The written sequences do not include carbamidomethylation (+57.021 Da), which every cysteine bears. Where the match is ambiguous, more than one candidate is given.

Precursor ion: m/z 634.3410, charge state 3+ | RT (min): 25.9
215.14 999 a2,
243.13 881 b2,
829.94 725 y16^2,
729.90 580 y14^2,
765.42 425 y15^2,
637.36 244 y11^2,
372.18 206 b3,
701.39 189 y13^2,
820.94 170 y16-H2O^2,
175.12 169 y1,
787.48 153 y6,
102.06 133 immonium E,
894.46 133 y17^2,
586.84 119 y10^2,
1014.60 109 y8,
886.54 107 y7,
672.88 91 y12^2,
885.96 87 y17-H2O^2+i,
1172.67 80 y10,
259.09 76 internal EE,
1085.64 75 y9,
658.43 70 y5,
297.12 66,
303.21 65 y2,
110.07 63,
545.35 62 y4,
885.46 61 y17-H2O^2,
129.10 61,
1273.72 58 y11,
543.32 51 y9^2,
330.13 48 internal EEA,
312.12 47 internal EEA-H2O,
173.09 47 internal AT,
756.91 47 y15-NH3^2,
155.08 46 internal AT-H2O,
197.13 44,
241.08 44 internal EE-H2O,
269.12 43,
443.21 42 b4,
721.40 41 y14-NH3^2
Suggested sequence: LEEAGGATSAQVELNKKR
Reliability: almost certain
Elemental formula: C79H137N25O29; Intensity explained: 96%; Protein: Myosin-8 (MYH8, P13535); Location: 1153-1170; Observed mass: 1900.001 Da

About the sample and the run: Source organism: Homo sapiens. Conditions of this sample: method: strong cation exchange fractionation; extract: strong cation exchange peptide fraction; fraction: SCX fraction X. Enzymatic digestion was performed using trypsin. Peptides were fragmented with HCD.